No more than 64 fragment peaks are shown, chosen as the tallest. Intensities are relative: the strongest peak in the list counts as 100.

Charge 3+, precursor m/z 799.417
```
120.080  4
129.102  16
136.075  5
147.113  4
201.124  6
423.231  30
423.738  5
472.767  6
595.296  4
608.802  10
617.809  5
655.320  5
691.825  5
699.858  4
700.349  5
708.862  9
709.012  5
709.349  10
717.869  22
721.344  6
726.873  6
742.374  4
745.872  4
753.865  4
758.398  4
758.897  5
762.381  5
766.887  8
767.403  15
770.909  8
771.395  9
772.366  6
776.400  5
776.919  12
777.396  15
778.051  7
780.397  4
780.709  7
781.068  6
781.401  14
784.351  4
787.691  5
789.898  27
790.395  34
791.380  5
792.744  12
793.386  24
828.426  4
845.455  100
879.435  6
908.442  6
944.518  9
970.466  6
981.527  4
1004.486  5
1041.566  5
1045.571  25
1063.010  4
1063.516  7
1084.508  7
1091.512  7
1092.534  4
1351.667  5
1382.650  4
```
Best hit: KPFYTVDLNSSVTVPLQSC(cam)IK [tentative]
Observed mass: 2395.229 Da
Interpreted peaks: 120.08 Imm-F, 129.10 y1-H2O, 136.08 Imm-Y, 147.11 y1, 423.23 y7++, 472.77 y8++, 617.81 b11-H2O++, 717.87 b13-H2O++, 726.87 b13++, 767.40 b14-H2O++, 776.40 b14++, 828.43 y7-NH3, 845.46 y7, 944.52 y8, 1045.57 y9

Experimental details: Recorded for this sample: run type: standard. Peptide fragmentation: HCD. No biological sample was used; the peptides were synthesised.